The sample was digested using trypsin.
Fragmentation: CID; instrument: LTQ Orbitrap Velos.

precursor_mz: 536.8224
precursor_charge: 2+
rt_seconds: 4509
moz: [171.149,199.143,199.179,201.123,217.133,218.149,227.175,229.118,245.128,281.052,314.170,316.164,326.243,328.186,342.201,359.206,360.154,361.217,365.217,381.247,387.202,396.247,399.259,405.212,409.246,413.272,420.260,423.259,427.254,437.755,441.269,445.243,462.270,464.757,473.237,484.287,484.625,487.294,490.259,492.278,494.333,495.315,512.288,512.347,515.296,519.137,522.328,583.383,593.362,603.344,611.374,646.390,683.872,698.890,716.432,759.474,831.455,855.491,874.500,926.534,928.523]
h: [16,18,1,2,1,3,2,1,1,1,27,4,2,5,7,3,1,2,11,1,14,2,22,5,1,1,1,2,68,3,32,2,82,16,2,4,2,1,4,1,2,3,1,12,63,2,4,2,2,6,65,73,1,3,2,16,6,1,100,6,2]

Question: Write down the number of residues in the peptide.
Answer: 10 residues.

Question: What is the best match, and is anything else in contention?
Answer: VVDLIAPFAK (very strong)

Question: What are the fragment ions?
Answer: 171.149 a(2); 199.143 b(2); 199.179 LI-28 internal; 201.123 y(2)-17; 217.133 PF-28 internal; 218.149 y(2); 227.175 LI internal; 229.118 DL internal; 245.128 PF internal; 314.170 b(3); 316.164 APF internal; 328.186 VDL internal; 342.201 DLI internal; 365.217 y(3); 387.202 APFA internal; 399.259 a(4); 409.246 b(4)-18; 427.254 b(4); 437.755 y(8)^2; 441.269 VDLI internal; 445.243 y(4)-17; 462.270 y(4); 522.328 b(5)-18; 583.383 a(6); 593.362 b(6)-18; 611.374 b(6); 646.390 y(6); 759.474 y(7); 855.491 b(8); 874.500 y(8); 926.534 b(9)

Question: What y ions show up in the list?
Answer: y2, y3, y4, y6, y7 and y8.

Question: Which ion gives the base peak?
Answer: m/z 874.500, ion y(8), the last 8 residues (DLIAPFAK), charge 1+.